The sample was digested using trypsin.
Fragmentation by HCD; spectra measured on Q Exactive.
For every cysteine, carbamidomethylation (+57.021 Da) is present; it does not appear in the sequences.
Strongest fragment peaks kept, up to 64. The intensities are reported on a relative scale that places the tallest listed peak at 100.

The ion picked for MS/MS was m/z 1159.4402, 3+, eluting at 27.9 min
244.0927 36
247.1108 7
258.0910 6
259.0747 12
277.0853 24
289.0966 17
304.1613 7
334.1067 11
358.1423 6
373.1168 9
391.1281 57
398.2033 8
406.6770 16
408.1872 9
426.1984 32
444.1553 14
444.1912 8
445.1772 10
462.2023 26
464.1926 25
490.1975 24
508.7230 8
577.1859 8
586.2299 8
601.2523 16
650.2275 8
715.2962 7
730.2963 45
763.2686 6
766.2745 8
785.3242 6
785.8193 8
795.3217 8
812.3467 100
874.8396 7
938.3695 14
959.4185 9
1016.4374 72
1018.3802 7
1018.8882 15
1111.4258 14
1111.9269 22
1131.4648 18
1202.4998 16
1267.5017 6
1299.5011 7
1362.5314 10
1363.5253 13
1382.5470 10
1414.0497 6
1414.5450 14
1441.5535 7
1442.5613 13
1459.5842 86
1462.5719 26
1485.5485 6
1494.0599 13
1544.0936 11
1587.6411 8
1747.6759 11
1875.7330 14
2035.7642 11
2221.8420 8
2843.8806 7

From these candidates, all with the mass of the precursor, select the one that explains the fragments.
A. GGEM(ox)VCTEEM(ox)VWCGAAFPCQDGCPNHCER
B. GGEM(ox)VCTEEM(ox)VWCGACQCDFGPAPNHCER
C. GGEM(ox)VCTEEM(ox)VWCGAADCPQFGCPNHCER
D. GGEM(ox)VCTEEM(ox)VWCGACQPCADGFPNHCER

The peptide is GGEM(ox)VCTEEM(ox)VWCGACQPCADGFPNHCER (D). For the b and y ions, the match counts are 21 for A, 24 for B, 21 for C and 30 for D.

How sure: 99%
Peak assignments: 812.3467 y6, 1459.5842 y12, 1016.4374 y8, 391.1281 b4, 730.2963 y12^2+, 244.0927 b3, 426.1984 b5-CH4SO, 462.2023 a5, 464.1926 y3, 277.0853 internal-EM(ox), 490.1975 b5, 1111.9269 y18^2+ isotope, 1131.4648 y9, 289.0966 internal-CQ, 406.6770 y6^2+, 601.2523 y4, 1202.4998 y10, 1018.8882 y17^2+ isotope, 444.1553 internal-PCAD, 1111.4258 y18^2+, 1414.5450 y23^2+ isotope, 938.3695 y16^2+, 1875.7330 y16, 1363.5253 y22^2+, 1494.0599 y24^2+, 1442.5613 y12-NH3, 259.0747 internal-EM(ox)-H2O, 2035.7642 y17, 334.1067 internal-GEM(ox), 1747.6759 y14, 1362.5314 y11, 959.4185 y7, 373.1168 b4-H2O, 795.3217 y6-NH3, 508.7230 y8^2+, 2221.8420 y18, 1587.6411 y13, 785.8193 y13-NH3^2+, 650.2275 b6, 586.2299 b6-CH4SO, 247.1108 internal-M(ox)V, 304.1613 y2, 715.2962 y5, 1018.3802 y17^2+, 1441.5535 b12, 258.0910 internal-PC, 785.3242 y13-H2O^2+, 1414.0497 y23^2+, 1485.5485 y24-NH3^2+